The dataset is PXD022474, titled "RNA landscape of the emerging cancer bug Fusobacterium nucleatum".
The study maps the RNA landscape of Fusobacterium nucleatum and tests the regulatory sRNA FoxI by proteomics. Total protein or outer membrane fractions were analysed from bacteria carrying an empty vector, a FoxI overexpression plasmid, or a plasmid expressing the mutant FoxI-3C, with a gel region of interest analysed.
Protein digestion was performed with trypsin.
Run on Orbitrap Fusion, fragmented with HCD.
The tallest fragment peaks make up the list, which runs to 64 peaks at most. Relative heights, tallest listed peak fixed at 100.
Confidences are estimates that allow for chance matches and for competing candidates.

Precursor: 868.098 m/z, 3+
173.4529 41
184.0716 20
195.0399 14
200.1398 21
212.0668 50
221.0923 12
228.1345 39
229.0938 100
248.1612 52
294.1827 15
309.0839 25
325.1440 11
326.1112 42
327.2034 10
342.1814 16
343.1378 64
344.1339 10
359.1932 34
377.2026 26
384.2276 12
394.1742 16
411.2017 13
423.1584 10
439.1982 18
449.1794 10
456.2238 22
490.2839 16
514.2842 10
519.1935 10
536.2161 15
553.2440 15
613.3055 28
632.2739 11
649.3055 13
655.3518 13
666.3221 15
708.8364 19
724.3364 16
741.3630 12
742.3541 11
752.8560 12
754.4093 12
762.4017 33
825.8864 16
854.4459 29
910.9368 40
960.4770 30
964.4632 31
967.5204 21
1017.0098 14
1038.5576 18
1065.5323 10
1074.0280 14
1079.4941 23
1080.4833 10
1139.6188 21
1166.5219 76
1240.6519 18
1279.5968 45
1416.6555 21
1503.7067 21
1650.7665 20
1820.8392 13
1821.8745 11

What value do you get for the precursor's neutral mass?
By the relation M = (m/z − 1.00728) × 3, M is 2601.272 Da.

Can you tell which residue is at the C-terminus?
Lysine, K.

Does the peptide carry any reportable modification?
Modifications to report: none.

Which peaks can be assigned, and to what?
{"y2": 248.1612, "y3": 377.2026, "y4": 490.2839, "y7": 762.4017, "y9": 964.4632, "y10": 1079.4941, "y11": 1166.5219, "y12": 1279.5968, "y13": 1416.6555, "y13^2": 708.8364, "y14": 1503.7067, "y15": 1650.7665, "y15^2": 825.8864, "y17": 1820.8392, "y17^2": 910.9368, "y18^2": 960.4770, "y19^2": 1017.0098, "y20^2": 1074.0280, "b2": 229.0938, "b3": 343.1378, "b4": 456.2238, "y3-18": 359.1932, "y20-17^2": 1065.5323, "b2-17": 212.0668, "b3-17": 326.1112, "b4-17": 439.1982, "b5-17": 553.2440, "b6-17": 666.3221, "internal NL-28": 200.1398, "internal NL": 228.1345, "internal NLV": 327.2034, "internal NLVG": 384.2276}

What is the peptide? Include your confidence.
NNNLNLVGIFSHLSDSDGNTIETK (confidence 0.99)

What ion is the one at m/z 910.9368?
mz=910.9368; ion=y17^2; description=the last 17 residues (GIFSHLSDSDGNTIETK), charge 2+

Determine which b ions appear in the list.
b2, b3 and b4.

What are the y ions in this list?
y2, y3, y4, y7, y9, y10, y11, y12, y13, y14, y15, y17, y18, y19 and y20.